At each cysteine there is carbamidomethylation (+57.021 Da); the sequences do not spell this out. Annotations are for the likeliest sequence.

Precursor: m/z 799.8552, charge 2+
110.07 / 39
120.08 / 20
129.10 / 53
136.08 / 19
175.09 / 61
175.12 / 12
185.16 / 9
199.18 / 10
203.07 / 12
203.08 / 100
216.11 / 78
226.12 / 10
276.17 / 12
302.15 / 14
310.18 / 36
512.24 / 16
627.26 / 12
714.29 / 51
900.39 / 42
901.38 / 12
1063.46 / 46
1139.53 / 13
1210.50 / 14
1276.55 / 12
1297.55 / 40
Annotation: imm. F = 120.08, y1-H2O = 129.10, imm. Y = 136.08, a2 = 175.09, int(SD) = 203.07, b2 = 203.08, b3 = 302.15, y2 = 310.18, y4 = 512.24, y5 = 627.26, y6 = 714.29, y8 = 900.39, y9 = 1063.46, y11 = 1297.55
Sequence: MAVSFYSVSDSDYK (99%)
Mods: none | Precursor mass error: -0.7 ppm | Intensity explained: 70% | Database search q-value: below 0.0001 | Species: Streptococcus mutans | Precursor neutral mass: 1597.696 Da | Order not fixed by the main ion series: M1-A2, S4-F5, S7-V8, S11-D12, Y13-K14

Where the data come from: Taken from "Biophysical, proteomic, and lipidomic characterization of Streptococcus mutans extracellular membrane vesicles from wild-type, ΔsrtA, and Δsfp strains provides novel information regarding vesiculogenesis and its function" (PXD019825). Material from Streptococcus mutans serotype C was analysed. The sample: material: cytoplasmic membrane; medium: Terleckyj defined medium; genotype: srtA deletion. Proteolysis was carried out with trypsin. The peptides were measured on Q Exactive HF.